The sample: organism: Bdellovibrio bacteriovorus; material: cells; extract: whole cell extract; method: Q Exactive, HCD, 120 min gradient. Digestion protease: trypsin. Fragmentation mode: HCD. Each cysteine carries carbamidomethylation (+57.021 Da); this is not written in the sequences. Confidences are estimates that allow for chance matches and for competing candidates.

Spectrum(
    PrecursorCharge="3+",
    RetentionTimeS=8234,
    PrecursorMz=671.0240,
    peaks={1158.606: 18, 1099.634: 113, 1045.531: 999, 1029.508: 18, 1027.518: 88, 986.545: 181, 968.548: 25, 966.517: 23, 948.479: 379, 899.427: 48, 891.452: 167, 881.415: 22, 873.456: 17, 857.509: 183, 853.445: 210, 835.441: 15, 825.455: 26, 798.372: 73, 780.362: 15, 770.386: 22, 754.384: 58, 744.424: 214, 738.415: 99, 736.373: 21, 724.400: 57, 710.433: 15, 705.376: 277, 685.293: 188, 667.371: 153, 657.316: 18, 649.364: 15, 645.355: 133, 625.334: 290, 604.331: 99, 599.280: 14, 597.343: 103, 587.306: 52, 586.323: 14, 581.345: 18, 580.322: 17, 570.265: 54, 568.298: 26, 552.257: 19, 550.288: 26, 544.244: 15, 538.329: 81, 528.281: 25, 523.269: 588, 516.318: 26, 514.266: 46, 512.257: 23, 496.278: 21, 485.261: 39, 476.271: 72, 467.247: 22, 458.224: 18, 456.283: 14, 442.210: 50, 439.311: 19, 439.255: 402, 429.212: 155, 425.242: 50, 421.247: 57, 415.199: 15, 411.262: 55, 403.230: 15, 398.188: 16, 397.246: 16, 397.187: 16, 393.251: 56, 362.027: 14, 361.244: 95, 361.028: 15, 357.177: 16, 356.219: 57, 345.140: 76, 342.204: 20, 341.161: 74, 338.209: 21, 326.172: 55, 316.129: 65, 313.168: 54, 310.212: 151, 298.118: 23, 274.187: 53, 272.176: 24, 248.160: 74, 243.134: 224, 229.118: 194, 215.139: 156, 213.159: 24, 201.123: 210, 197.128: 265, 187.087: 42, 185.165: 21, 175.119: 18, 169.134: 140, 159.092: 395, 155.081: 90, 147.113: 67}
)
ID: VEPVIEWIPGWTQDLTK (high)
Share of listed intensity explained: 76%
Bond coverage: 15 of 16
Protein: Adenylosuccinate synthetase (purA, Q6MN06)
Residues: 369-385
Taxon: Bdellovibrio bacteriovorus
Order not shown by the fragments: V1-E2
Peak labels:
  1045.531 y9
  523.269 y9^2
  439.255 EPVI internal
  159.092 immonium W
  948.479 y8
  625.334 PVIEW internal
  705.376 y6
  197.128 PV internal
  243.134 IE internal
  853.445 b7
  201.123 a2
  229.118 b2
  685.293 PGWTQD internal
  891.452 y7
  215.139 LT internal
  429.212 IEW internal
  667.371 b6
  310.212 PVI internal
  169.134 PV-28 internal
  604.331 y5
  738.415 PVIEWI internal
  361.244 y3
  155.081 PG internal
  1027.518 y9-18
  538.329 b5
  345.140 TQD internal
  248.160 y2
  341.161 PGW internal
  476.271 y4
  147.113 y1
  316.129 EW internal
  326.172 b3
  570.265 PGWTQ internal
  587.306 y5-17
  425.242 b4
  442.210 PGWT internal
  514.266 y9-18^2
  825.455 a7
  528.281 VIEW internal
  213.159 VI internal
  298.118 EW-18 internal
  185.165 VI-28 internal
  342.204 VIE internal
  458.224 TQDL internal
  1158.606 y10
  873.456 y7-18
  357.177 QDL internal
  397.246 a4
  835.441 b7-18
  586.323 y5-18